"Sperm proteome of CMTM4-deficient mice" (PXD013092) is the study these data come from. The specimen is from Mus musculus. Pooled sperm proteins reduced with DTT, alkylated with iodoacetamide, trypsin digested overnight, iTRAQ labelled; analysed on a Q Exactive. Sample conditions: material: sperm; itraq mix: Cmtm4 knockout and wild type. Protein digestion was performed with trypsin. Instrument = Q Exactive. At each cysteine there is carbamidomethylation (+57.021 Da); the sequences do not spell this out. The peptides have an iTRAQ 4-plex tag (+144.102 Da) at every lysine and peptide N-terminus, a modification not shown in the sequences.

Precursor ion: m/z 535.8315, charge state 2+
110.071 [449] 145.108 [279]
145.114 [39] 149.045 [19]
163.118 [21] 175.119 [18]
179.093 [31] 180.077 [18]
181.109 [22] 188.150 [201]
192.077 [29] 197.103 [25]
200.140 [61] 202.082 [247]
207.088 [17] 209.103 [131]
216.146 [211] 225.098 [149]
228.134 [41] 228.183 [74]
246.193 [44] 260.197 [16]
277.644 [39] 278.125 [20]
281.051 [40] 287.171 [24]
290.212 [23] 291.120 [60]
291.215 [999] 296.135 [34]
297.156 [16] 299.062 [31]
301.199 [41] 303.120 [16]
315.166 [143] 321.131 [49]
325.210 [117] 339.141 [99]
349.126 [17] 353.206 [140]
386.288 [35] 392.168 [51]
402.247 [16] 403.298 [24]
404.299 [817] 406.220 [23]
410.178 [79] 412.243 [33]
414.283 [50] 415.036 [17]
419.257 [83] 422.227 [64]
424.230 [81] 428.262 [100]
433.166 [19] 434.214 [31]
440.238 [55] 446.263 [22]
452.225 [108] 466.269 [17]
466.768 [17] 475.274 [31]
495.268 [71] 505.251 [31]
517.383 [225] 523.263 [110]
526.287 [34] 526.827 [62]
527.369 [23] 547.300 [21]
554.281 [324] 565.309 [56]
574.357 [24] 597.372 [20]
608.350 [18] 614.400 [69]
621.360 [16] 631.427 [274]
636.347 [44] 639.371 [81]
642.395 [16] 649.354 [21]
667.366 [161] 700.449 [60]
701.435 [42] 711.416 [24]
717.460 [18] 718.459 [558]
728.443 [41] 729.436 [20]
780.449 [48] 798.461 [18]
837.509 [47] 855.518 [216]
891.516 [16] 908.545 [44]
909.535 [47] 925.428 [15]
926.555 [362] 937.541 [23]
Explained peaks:
291.215,y1 +K
404.299,y2 +L
517.383,y3 +I
631.427,y4 +N
718.459,y5 +S
855.518,y6 +H
428.262,y6(2+)
216.146,b1 +A
353.206,b2 +H
440.238,b3 +S
554.281,b4 +N
277.644,b4(2+)
667.366,b5 +I
780.449,b6 +L
386.288,y2-H2O
614.400,y4-NH3
700.449,y5-H2O
701.435,y5-NH3
837.509,y6-H2O
419.257,y6-H2O(2+)
422.227,b3-H2O
649.354,b5-H2O
188.150,a1
325.210,a2
412.243,a3
526.287,a4
639.371,a5
526.827,prec-H2O(2+)
197.103,int. HS-CO
200.140,int. NI-CO
202.082,int. SN
207.088,int. HS-H2O
225.098,int. HS
228.134,int. NI
297.156,int. SNI-H2O
315.166,int. SNI
321.131,int. HSN-H2O
339.141,int. HSN
452.225,int. HSNI
110.071,Imm-H
145.108,whole tag
Sequence: AHSNILK, confident, 99%
Modifications: only the fixed ones; Formula: C42[13C]6H83N13[15N]2O12; Precursor mass error: -0.3 ppm; Bonds covered: 6 of 6; From protein: MICOS complex subunit Mic60 (Immt, Q8CAQ8); Protein positions: 250-256; Species: Mus musculus; Measured neutral mass: 1069.648 Da